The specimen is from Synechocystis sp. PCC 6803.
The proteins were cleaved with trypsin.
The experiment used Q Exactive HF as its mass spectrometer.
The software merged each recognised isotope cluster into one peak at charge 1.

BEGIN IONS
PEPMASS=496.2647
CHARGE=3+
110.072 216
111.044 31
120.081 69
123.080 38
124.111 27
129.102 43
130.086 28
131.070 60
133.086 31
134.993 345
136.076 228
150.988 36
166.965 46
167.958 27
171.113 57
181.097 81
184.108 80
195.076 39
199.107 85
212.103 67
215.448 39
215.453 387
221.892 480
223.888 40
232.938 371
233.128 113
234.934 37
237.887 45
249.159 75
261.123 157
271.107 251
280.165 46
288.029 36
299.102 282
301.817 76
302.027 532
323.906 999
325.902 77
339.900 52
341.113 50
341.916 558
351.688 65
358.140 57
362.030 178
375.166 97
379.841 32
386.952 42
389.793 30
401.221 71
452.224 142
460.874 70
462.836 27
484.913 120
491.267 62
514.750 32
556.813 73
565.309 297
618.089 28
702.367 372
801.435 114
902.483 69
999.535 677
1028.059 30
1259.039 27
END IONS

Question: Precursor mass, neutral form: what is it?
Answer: Subtract 1.00728 from the m/z and multiply the result by 3: 1485.772 Da.

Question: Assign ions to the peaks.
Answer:
452.224: y3
565.309: y4
702.367: y5
351.688: y5 2+
801.435: y6
401.221: y6 2+
902.483: y7
999.535: y8
556.813: y9 2+
212.103: b2
375.166: b3
491.267: y8-H2O 2+
195.076: b2-NH3
358.140: b3-NH3
184.108: a2
110.072: imm(H)
136.076: imm(Y)

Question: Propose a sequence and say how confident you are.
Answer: NPYIPTVHLNYR
Assignment confidence: very high